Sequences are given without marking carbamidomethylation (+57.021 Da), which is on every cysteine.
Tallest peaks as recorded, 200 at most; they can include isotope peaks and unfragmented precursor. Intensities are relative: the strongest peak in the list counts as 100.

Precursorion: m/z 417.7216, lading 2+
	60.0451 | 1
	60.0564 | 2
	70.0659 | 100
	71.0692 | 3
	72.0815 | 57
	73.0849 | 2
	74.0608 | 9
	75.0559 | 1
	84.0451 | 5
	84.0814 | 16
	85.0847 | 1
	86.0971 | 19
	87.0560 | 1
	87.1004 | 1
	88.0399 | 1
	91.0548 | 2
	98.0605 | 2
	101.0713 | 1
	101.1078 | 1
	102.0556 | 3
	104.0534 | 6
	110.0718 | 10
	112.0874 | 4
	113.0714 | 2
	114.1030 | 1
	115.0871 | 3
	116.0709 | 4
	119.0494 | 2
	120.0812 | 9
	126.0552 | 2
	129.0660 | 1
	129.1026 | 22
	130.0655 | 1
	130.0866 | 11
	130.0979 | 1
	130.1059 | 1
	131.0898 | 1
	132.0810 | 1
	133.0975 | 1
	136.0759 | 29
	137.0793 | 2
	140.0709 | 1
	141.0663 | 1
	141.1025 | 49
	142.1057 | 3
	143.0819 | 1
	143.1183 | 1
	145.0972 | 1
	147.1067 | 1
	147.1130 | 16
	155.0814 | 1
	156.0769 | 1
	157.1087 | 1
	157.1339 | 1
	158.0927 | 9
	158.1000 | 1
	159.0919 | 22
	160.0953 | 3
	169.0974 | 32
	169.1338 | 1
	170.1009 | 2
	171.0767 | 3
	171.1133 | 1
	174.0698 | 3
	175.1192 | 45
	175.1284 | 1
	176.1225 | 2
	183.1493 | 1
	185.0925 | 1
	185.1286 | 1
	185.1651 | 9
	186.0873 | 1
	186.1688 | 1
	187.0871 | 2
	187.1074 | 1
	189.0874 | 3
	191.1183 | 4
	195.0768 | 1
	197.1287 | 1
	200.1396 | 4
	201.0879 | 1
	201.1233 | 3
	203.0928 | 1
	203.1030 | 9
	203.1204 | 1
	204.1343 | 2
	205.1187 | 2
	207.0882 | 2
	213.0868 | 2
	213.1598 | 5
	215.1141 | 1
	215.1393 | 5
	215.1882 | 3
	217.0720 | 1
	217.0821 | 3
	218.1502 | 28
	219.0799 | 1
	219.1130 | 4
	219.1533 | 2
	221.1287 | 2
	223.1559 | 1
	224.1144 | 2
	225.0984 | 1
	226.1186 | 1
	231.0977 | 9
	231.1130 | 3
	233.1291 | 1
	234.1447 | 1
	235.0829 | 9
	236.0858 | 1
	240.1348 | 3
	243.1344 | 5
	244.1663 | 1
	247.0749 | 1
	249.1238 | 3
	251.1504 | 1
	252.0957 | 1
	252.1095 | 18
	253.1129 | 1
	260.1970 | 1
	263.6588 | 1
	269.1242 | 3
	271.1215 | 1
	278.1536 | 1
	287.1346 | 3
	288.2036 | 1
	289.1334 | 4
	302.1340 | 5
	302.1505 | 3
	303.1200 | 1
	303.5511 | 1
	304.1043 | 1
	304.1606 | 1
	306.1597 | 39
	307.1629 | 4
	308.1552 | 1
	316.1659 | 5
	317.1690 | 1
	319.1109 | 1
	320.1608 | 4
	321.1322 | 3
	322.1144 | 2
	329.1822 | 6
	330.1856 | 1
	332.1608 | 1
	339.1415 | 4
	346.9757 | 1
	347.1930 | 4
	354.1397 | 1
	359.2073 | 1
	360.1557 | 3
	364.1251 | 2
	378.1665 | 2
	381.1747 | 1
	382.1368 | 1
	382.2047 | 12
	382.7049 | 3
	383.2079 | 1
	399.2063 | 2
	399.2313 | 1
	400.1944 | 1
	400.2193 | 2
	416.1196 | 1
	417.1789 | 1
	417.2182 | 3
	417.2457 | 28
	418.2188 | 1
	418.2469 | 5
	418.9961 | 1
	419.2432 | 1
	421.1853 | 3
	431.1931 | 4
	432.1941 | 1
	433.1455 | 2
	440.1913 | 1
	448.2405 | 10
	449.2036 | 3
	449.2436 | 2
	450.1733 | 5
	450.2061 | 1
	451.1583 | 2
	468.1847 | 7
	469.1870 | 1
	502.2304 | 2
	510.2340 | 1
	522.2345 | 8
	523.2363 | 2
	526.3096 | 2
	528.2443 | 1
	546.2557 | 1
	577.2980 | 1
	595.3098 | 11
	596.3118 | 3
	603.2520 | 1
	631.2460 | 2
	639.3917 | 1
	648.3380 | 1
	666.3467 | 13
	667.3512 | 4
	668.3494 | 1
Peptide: APAFTEAK
Assignment confidence: almost certain
Other possibilities: none in contention
Mods: none | Molecular formula: C38H59N9O12 | Precursor error: +0.4 ppm | Explained intensity: 43% | Bond coverage: 7 of 7 | Residues whose order the peaks leave open: none
Peaks accounted for:
70.0659 immonium P
141.1025 a2
169.0974 b2
218.1502 y2
129.1026 y1-H2O
84.0814 immonium K-NH3
147.1130 y1
666.3467 y6
382.2047 y7++
130.0866 y1-NH3
595.3098 y5
448.2405 y4
74.0608 immonium T
120.0812 immonium F
329.1822 y3-H2O
84.0451 immonium E-H2O
302.1340 int. TEA
316.1659 int. PAF
667.3512 y6 isotope
200.1396 y2-H2O
347.1930 y3
320.1608 int. AFT
360.1557 int. FTE-H2O
382.7049 y7++ isotope
102.0556 immonium E
71.0692 immonium P isotope
449.2036 int. AFTE
302.1505 int. AFT-H2O
142.1057 a2 isotope
201.1233 y2-NH3
240.1348 b3
596.3118 y5 isotope
378.1665 int. FTE
170.1009 b2 isotope
219.1533 y2 isotope
449.2436 y4 isotope
546.2557 int. PAFTE
101.1078 immonium K
577.2980 y5-H2O
668.3494 y6 2nd isotope
383.2079 y7++ 2nd isotope
648.3380 y6-H2O
131.0898 y1-NH3 isotope
330.1856 y3-H2O isotope
450.2061 int. AFTE isotope
317.1690 int. PAF isotope
85.0847 immonium K-NH3 isotope
Probably mixed in: NHSEYVTDMR (3+, m/z 417.85): y1 175.1192, b2 252.1095, y2 306.1597, b3 339.1415, y3 421.1853, b4 468.1847, y4 522.2345, b5 631.2460

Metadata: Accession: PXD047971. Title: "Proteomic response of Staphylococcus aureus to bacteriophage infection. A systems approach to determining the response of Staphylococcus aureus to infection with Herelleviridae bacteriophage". Organism: Staphylococcus aureus. Cleavage enzyme: trypsin. Instrument = Q Exactive HF.